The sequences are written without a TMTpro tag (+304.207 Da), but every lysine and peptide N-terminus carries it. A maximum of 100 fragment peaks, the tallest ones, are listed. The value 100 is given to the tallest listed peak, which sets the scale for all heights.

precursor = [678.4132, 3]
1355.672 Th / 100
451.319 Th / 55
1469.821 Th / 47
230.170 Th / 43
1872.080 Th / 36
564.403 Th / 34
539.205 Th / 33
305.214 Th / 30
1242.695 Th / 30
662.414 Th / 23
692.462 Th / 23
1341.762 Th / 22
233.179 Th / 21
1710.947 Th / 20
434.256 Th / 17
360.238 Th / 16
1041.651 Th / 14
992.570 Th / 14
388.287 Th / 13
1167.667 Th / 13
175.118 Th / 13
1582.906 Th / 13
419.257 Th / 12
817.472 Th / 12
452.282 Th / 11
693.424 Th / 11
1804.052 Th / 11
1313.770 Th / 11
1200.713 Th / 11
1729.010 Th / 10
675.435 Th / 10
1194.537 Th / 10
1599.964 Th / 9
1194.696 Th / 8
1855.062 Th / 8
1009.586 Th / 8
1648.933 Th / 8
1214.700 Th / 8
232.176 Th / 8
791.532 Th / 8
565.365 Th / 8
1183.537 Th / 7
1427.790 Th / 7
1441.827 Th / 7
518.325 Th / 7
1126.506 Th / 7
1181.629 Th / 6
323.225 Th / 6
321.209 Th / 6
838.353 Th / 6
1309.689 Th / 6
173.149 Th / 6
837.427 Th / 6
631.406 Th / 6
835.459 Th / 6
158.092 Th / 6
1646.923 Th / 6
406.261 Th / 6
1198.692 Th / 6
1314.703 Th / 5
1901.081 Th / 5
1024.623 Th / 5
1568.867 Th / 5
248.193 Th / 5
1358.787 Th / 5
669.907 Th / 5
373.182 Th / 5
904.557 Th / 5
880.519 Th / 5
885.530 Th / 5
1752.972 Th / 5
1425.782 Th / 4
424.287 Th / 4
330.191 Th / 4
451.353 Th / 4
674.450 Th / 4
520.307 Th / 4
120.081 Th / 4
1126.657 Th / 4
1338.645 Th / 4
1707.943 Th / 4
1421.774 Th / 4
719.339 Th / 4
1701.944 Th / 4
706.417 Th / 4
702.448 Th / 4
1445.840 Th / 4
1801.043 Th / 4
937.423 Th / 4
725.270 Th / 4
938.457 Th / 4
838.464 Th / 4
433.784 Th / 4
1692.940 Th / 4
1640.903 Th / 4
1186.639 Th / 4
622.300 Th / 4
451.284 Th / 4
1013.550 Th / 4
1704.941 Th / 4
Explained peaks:
mz,ion
451.319,y1
1469.821,b7
564.403,y2
305.214,intact tag
1242.695,b5
692.462,y3
1341.762,b6
434.256,b1
992.570,y5-NH3
1167.667,y7
1582.906,b8
1313.770,a6
675.435,y3-NH3
1599.964,y8
1214.700,a5
791.532,y4
1441.827,a7
406.261,a1
1024.623,b4
674.450,y3-H2O
433.784,b2++
Candidate: EKGTW[Dioxidation]VQLK, 90%
Mods: dioxidation on W5
Monoisotopic mass: 2032.2139 Da
Precursor mass error: +1.9 ppm
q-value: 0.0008
Taxon: Mus musculus
Neutral mass: 2032.218 Da

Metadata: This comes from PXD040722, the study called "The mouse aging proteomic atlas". Derived from Mus musculus. The sample: strain: C57BL/6J; genotype: wild type; mixed in run: ages 6, 15, 24 and 30 months. Digestion enzyme: trypsin. Analysis was carried out on Orbitrap Fusion Lumos.